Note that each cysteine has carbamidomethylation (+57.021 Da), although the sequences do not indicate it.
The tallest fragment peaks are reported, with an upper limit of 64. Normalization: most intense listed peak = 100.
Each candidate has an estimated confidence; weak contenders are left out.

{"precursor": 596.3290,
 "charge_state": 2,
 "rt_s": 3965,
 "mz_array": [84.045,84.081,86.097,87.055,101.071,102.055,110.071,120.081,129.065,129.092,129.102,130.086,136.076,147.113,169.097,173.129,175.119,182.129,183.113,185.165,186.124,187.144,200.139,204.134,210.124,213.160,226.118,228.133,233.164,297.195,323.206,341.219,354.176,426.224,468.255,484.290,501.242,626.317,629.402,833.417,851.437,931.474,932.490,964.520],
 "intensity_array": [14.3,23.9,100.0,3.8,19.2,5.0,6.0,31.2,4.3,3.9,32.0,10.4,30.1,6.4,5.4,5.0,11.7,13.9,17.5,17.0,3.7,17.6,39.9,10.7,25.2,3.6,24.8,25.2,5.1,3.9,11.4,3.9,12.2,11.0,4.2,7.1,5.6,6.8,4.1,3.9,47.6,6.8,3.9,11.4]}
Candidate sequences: {"QVIPQQFFGK": "90%"}
Mods: none
Formula: C57H86N14O14
Calculated mass: 1190.6448 Da
Intensity explained: 74%
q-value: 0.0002
Protein: RNA methyltransferase (IGS65_000165, A0AAX1K2E2)
Protein's organism: Streptococcus mutans
Neutral mass: 1190.643 Da
Order taken from the database: Q1-V2, P4-F8
Explained peaks: y1 147.113 | y2 204.134 | y7 851.437 | y7 2+ 426.224 | y8 964.520 | b2 228.133 | b3 341.219 | y1-H2O 129.102 | y1-NH3 130.086 | y2-H2O 186.124 | b2-H2O 210.124 | b3-H2O 323.206 | a1 101.071 | a2 200.139 | VI-CO internal 185.165 | VI internal 213.160 | PQ internal 226.118 | PQQ internal 354.176 | PQQF internal 501.242 | imm Q-NH3 84.045 | imm K-NH3 84.081 | imm L/I 86.097 | imm F 120.081

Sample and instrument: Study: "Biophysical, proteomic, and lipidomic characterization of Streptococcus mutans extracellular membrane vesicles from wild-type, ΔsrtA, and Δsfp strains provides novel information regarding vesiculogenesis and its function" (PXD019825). This one is from Streptococcus mutans serotype C. Recorded for this sample: material: cytoplasmic membrane; medium: Terleckyj defined medium; genotype: srtA deletion. Protein cleavage by trypsin. Spectrometer: Q Exactive HF.